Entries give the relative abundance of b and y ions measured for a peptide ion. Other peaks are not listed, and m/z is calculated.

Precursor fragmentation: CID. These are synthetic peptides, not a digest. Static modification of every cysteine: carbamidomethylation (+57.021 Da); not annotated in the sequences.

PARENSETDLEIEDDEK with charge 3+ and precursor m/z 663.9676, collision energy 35
196.095, 1 y3^2 | 253.608, 1 y4^2 | 276.155, 7 y2 | 284.646, 2 b5^2 | 325.198, 3 b3
328.162, 1 b6^2 | 374.672, 5 y6^2 | 391.182, 5 y3 | 392.683, 10 b7^2 | 439.193, 2 y7^2
443.207, 9 b8^2 | 454.241, 2 b4 | 495.735, 7 y8^2 | 500.720, 75 b9^2 | 506.209, 16 y4
553.248, 2 y9^2 | 557.262, 40 b10^2 | 568.284, 5 b5 | 603.772, 10 y10^2 | 621.784, 100 b11^2
635.252, 53 y5 | 655.316, 29 b6 | 668.294, 1 y11^2 | 678.326, 19 b12^2 | 742.847, 16 b13^2
748.336, 74 y6 | 784.358, 12 b7 | 800.360, 9 b14^2 | 833.352, 1 y14^2 | 857.874, 15 b15^2
877.379, 54 y7 | 885.406, 7 b8 | 922.395, 8 b16^2 | 946.921, 1 y16^2 | 990.463, 15 y8
1000.433, 13 b9 | 1105.490, 7 y9 | 1113.517, 6 b10 | 1206.537, 6 y10 | 1242.560, 4 b11
1335.580, 1 y11 | 1355.644, 1 b12 | 1422.612, 1 y12

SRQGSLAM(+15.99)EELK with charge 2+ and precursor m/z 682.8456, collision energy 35
244.140, 9 b2 | 260.197, 44 y2 | 315.172, 1 b6^2 | 368.681, 1 y6^2 | 372.199, 9 b3
389.239, 13 y3 | 424.208, 3 b8^2 | 425.223, 1 y7^2 | 429.220, 3 b4 | 488.729, 5 b9^2
497.250, 3 y9^2 | 516.253, 7 b5 | 518.282, 15 y4 | 553.251, 14 b10^2 | 561.279, 1 y10^2
609.793, 8 b11^2 | 629.337, 30 b6 | 639.330, 2 y11^2 | 665.317, 25 y5 | 700.374, 35 b7
736.355, 13 y6 | 847.409, 19 b8 | 849.439, 7 y7 | 936.471, 3 y8 | 976.452, 33 b9
993.492, 10 y9 | 1105.494, 100 b10 | 1121.551, 11 y10 | 1218.578, 52 b11

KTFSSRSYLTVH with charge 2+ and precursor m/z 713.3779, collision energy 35
230.150, 1 b2 | 255.145, 6 y2 | 354.195, 1 b6^2 | 356.193, 7 y3 | 360.190, 1 y6^2
377.218, 1 b3 | 397.711, 1 b7^2 | 438.240, 1 y7^2 | 464.250, 1 b4 | 469.277, 5 y4
479.243, 1 b8^2 | 481.756, 1 y8^2 | 525.272, 8 y9^2 | 535.785, 4 b9^2 | 551.282, 1 b5
586.309, 11 b10^2 | 598.807, 11 y10^2 | 632.340, 4 y5 | 635.843, 55 b11^2 | 649.330, 39 y11^2
707.383, 3 b6 | 719.372, 4 y6 | 794.416, 3 b7 | 875.473, 2 y7 | 957.479, 9 b8
962.505, 9 y8 | 1049.537, 12 y9 | 1070.563, 22 b9 | 1171.611, 14 b10 | 1196.606, 8 y10
1270.679, 100 b11 | 1297.654, 5 y11

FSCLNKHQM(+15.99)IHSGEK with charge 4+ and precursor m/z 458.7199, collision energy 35
147.113, 1 y1 | 167.092, 1 y3^2 | 186.427, 1 y5^3 | 210.608, 1 y4^2 | 224.122, 1 y6^3
235.108, 5 b2 | 273.134, 1 y7^3 | 276.155, 1 y2 | 279.138, 1 y5^2 | 315.820, 1 y8^3
333.177, 1 y3 | 335.680, 1 y6^2 | 339.164, 1 b8^3 | 361.506, 9 y9^3 | 375.684, 1 b6^2
388.176, 1 b9^3 | 395.138, 1 b3 | 404.205, 1 y10^3 | 409.197, 1 y7^2 | 420.209, 7 y4
425.871, 1 b10^3 | 444.213, 2 b7^2 | 471.557, 2 b11^3 | 473.227, 2 y8^2 | 479.914, 10 y12^3
500.568, 2 b12^3 | 508.222, 1 b4 | 508.243, 1 b8^2 | 519.575, 2 b13^3 | 533.257, 69 y13^3
541.756, 7 y9^2 | 557.268, 9 y5 | 562.268, 100 y14^3 | 562.589, 100 b14^3 | 581.760, 1 b9^2
605.803, 2 y10^2 | 622.265, 1 b5 | 638.302, 2 b10^2 | 662.825, 4 y11^2 | 670.352, 1 y6
706.832, 2 b11^2 | 719.367, 2 y12^2 | 750.348, 1 b12^2 | 750.360, 1 b6 | 778.858, 1 b13^2
799.382, 1 y13^2 | 817.387, 1 y7 | 887.419, 1 b7 | 945.446, 1 y8 | 1082.505, 1 y9

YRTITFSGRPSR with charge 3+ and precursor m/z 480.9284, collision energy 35
160.589, 1 b2^2 | 175.119, 9 y1 | 180.106, 3 y3^2 | 211.113, 1 b3^2 | 258.156, 3 y4^2
262.151, 3 y2 | 267.655, 1 b4^2 | 286.667, 8 y5^2 | 318.179, 4 b5^2 | 320.172, 12 b2
330.183, 4 y6^2 | 359.204, 41 y3 | 391.713, 1 b6^2 | 403.717, 5 y7^2 | 421.219, 16 b3
435.229, 2 b7^2 | 454.241, 16 y8^2 | 463.740, 11 b8^2 | 510.783, 19 y9^2 | 515.305, 2 y4
534.303, 10 b4 | 541.791, 14 b9^2 | 561.307, 100 y10^2 | 572.326, 2 y5 | 590.317, 2 b10^2
633.833, 15 b11^2 | 635.351, 22 b5 | 639.357, 1 y11^2 | 659.358, 2 y6 | 782.420, 10 b6
806.427, 1 y7 | 869.452, 3 b7 | 907.474, 1 y8 | 926.473, 2 b8

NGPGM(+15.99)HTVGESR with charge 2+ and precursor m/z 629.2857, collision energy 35
262.151, 32 y2 | 326.146, 1 b4 | 391.194, 4 y3 | 448.215, 17 y4 | 466.716, 2 y8^2
473.181, 1 b5 | 495.227, 2 y9^2 | 542.230, 2 b11^2 | 543.753, 100 y10^2 | 547.283, 16 y5
572.264, 46 y11^2 | 648.331, 22 y6 | 711.288, 4 b7 | 785.390, 37 y7 | 810.356, 9 b8
867.378, 2 b9 | 932.425, 7 y8 | 989.447, 3 y9 | 996.420, 22 b10 | 1086.500, 5 y10

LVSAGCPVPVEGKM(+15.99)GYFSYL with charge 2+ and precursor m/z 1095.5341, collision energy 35
371.229, 1 b4 | 382.197, 1 y3 | 428.250, 1 b5 | 529.266, 3 y4 | 588.281, 6 b6
605.776, 1 y10^2 | 655.310, 1 y11^2 | 685.334, 3 b7 | 692.329, 1 y5 | 703.837, 1 y12^2
721.363, 1 b14^2 | 749.350, 4 y6 | 753.371, 1 y13^2 | 784.402, 34 b8 | 801.897, 1 y14^2
831.405, 2 b16^2 | 881.913, 6 y15^2 | 896.386, 4 y7 | 904.939, 6 b17^2 | 910.423, 9 y16^2
948.455, 8 b18^2 | 980.523, 17 b10 | 989.458, 31 y18^2 | 1024.481, 4 y8 | 1081.502, 18 y9
1109.566, 5 b11 | 1166.587, 1 b12 | 1210.545, 17 y10 | 1294.682, 3 b13 | 1309.613, 2 y11
1406.666, 100 y12 | 1441.718, 4 b14 | 1498.739, 3 b15 | 1505.734, 2 y13 | 1602.787, 26 y14
1661.803, 10 b16 | 1762.818, 1 y15 | 1808.871, 2 b17 | 1819.839, 2 y16 | 1895.903, 1 b18
1977.908, 1 y18

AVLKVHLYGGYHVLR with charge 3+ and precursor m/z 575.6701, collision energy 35
171.113, 2 b2 | 175.119, 6 y1 | 206.650, 1 b4^2 | 256.184, 1 b5^2 | 262.669, 9 y4^2
284.197, 3 b3 | 288.203, 9 y2 | 324.713, 5 b6^2 | 344.200, 3 y5^2 | 372.711, 4 y6^2
381.255, 6 b7^2 | 387.271, 9 y3 | 401.222, 14 y7^2 | 412.292, 5 b4 | 482.754, 25 y8^2
491.298, 8 b9^2 | 511.360, 10 b5 | 524.330, 15 y4 | 539.296, 29 y9^2 | 601.340, 5 b11^2
607.825, 15 y10^2 | 648.419, 32 b6 | 657.359, 33 y11^2 | 669.870, 11 b12^2 | 687.394, 8 y5
719.404, 8 b13^2 | 721.407, 39 y12^2 | 744.415, 12 y6 | 761.503, 16 b7 | 775.946, 10 b14^2
777.949, 100 y13^2 | 801.437, 44 y7 | 827.483, 4 y14^2 | 924.567, 3 b8 | 964.500, 28 y8
981.588, 1 b9 | 1038.609, 1 b10 | 1077.584, 4 y9 | 1201.673, 1 b11 | 1214.643, 1 y10
1313.711, 1 y11

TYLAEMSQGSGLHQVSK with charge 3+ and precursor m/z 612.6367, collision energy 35
231.140, 1 y4^2 | 234.145, 1 y2 | 265.118, 10 b2 | 333.213, 1 y3 | 356.211, 1 y6^2
378.202, 4 b3 | 384.722, 1 y7^2 | 428.238, 1 y8^2 | 449.239, 2 b4 | 456.749, 1 y9^2
461.272, 1 y4 | 520.778, 1 y10^2 | 564.294, 5 y11^2 | 578.282, 1 b5 | 598.331, 1 y5
629.814, 4 y12^2 | 688.319, 1 b13^2 | 694.335, 15 y13^2 | 709.323, 1 b6 | 711.415, 1 y6
729.854, 42 y14^2 | 752.348, 1 b14^2 | 768.436, 1 y7 | 786.396, 100 y15^2 | 796.355, 1 b7
801.883, 1 b15^2 | 855.468, 1 y8 | 912.490, 1 y9 | 924.413, 1 b8 | 981.435, 1 b9
1040.548, 1 y10 | 1068.467, 1 b10 | 1125.488, 1 b11 | 1127.580, 1 y11 | 1258.621, 1 y12

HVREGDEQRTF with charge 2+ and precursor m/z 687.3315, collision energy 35
237.135, 3 b2 | 267.134, 1 y2 | 340.672, 10 y5^2 | 347.667, 2 b6^2 | 393.236, 6 b3
398.185, 3 y6^2 | 412.188, 2 b7^2 | 423.235, 3 y3 | 426.696, 6 y7^2 | 522.278, 13 b4
551.294, 100 y4 | 554.268, 37 b9^2 | 604.792, 6 b10^2 | 618.802, 6 y10^2 | 680.336, 62 y5
694.327, 84 b6 | 795.363, 5 y6 | 823.369, 59 b7 | 852.385, 11 y7 | 951.428, 2 b8
981.427, 9 y8 | 1137.528, 2 y9